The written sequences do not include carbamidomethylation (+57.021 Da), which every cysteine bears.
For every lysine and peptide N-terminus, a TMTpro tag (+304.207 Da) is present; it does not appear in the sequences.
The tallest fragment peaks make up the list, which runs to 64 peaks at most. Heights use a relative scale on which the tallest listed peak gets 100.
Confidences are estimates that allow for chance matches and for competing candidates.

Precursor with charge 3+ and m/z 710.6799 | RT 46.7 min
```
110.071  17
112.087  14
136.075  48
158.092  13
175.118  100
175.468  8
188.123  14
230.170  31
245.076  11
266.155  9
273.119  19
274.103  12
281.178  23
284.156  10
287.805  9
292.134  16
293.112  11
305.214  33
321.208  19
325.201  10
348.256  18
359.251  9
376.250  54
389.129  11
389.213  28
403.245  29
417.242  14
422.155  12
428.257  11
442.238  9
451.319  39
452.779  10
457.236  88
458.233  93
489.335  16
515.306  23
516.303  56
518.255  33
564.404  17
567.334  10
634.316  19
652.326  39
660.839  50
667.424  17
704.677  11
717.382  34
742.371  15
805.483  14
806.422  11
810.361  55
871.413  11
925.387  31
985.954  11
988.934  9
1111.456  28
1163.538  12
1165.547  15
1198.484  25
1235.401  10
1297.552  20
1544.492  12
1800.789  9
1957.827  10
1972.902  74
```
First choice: RSEGVVSGEDYEEVDR
Est. probability: 0.99
Next best: n/a
Elemental formula: C82[13C]7H141N23[15N]2O35
Theoretical neutral mass: 2129.0197 Da
Bonds covered: 9 of 15
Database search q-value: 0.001
Organism: Mus musculus
Observed mass: 2129.018 Da
Order not fixed by the main ion series: R1-V5, G8-E9, V14-D15
What each peak is:
112.087: imm R-NH3
136.075: imm Y
158.092: y1-NH3
175.118: y1
273.119: y2-NH3
274.103: int SEG
305.214: cleaved tag
389.129: int SGED
389.213: y3
417.242: b5(2+)
422.155: int YEE
518.255: y4
652.326: b10-NH3(2+)
660.839: b10(2+)
704.677: p-H2O(3+)
717.382: b4-NH3
742.371: b11(2+)
810.361: y6
871.413: b13(2+)
925.387: y7
1111.456: y9
1198.484: y10
1297.552: y11

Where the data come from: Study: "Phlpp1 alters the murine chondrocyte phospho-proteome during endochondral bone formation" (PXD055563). This one is from Mus musculus. The sample: material: chondrocytes; extract: total protein (unenriched); fraction: 03. The peptides result from digestion with trypsin. Acquisition was done on Orbitrap Fusion Lumos.